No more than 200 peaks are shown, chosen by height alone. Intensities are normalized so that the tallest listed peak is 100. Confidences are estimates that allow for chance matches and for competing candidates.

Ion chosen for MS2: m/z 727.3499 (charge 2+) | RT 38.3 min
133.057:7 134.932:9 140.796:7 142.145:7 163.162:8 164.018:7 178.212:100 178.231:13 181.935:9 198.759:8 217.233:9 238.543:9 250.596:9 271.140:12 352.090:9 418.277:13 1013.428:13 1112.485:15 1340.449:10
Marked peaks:
1013.428 y8
1112.485 y9 +V
Proposed peptides:
- VK(+114.04)VETYNDESR, probability 60%
- anything else, probability 40%

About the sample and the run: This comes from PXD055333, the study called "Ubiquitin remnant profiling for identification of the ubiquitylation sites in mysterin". Sample source (organism): Homo sapiens. The sample: strain: HEK293T; material: cells; genotype: mysterin ATPase mutant (K2426A/K2775A) overexpression; extract: K-ε-GG ubiquitin remnant peptide enrichment. Digestion protease: trypsin. Acquired on Orbitrap Fusion Lumos with HCD.